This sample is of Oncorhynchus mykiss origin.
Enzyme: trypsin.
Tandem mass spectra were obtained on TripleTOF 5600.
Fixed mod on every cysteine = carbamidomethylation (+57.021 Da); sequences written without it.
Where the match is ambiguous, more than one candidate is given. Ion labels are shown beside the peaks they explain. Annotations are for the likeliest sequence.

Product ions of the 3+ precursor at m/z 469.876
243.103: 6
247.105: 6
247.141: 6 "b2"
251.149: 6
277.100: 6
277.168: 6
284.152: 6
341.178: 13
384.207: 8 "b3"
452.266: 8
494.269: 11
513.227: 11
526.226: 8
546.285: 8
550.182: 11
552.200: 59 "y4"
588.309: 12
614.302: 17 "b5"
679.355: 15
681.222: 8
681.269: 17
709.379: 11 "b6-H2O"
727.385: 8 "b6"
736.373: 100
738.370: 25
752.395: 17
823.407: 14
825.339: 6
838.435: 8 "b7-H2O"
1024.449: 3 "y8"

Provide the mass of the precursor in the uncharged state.
Multiplying (m/z − 1.00728) by 3 gives a neutral mass of 1406.606 Da.

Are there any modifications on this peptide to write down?
Negative.

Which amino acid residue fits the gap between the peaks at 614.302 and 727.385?
They sit 113.083 apart, and that matches leucine or isoleucine (L/I) (residue mass 113.084).

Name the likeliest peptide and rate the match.
VFHETLECCGR, firm

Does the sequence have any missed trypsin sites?
None were missed.